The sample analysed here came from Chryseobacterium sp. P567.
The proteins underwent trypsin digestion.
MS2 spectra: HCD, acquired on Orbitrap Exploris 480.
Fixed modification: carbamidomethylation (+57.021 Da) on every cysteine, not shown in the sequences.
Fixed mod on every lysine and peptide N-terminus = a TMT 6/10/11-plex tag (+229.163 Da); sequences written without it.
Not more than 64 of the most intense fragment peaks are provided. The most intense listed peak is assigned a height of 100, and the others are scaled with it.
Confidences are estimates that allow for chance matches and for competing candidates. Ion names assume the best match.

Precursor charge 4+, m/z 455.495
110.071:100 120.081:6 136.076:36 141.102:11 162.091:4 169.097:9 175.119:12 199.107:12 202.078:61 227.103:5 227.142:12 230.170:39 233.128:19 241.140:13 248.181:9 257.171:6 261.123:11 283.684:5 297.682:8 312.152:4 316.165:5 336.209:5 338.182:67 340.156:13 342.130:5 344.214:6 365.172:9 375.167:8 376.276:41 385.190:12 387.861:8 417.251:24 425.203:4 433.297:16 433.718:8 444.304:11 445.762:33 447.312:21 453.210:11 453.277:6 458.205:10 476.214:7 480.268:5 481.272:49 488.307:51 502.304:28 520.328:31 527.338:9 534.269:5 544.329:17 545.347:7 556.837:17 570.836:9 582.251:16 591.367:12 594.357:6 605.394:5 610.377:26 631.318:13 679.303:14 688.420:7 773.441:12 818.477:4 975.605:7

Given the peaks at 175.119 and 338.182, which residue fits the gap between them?
The distance between the peaks is 163.063, which fits the residue mass of tyrosine (Y), 163.063.

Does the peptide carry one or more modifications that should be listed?
Affirmative: deamidation on N3 and deamidation on N9.

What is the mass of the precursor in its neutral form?
Multiplying (m/z − 1.00728) by 4 gives a neutral mass of 1817.951 Da.

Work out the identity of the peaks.
imm. H (110.071), y2 (338.182), cleaved tag (230.170), imm. Y (136.076), b4 2+ (445.762), b5 2+ (502.304), b3 2+ (417.251), y4 (582.251), y5 (679.303), y5 2+ (340.156), y1 (175.119), y3 (453.210), b6 2+ (570.836), int PEN(deam) (342.130)

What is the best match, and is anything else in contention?
MKN(deam)GIHPEN(deam)YR
How sure: 90%

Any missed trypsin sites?
After K2; 1 in total.

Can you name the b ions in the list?
b3, b4, b5 and b6.

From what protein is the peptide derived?
Large ribosomal subunit protein bL31B (rpmE2, A0A1Z3W578, Chryseobacterium indologenes), residues 1 to 11 (other genes whose proteins hold it: 1).